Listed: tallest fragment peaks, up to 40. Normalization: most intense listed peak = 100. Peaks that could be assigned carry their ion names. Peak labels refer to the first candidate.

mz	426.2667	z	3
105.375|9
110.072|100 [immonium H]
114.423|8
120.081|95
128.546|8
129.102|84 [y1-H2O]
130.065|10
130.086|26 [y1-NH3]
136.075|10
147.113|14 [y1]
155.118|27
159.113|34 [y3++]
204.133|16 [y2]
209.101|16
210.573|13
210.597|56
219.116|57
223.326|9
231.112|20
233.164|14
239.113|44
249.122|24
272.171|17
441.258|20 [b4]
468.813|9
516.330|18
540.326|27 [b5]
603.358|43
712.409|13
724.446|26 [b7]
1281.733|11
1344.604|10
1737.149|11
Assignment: GRLNVLAHVLGK
Assignment confidence: very strong, 99%
Molecular formula: C57H101N19O14
Precursor error: +0.6 ppm
Species: Bacillus subtilis

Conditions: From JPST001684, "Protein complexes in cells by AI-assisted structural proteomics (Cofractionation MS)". Organism: Bacillus subtilis subsp. subtilis str. 168. Sample details: strain: 168. Proteins were cut into peptides with trypsin. The instrument used was Q Exactive.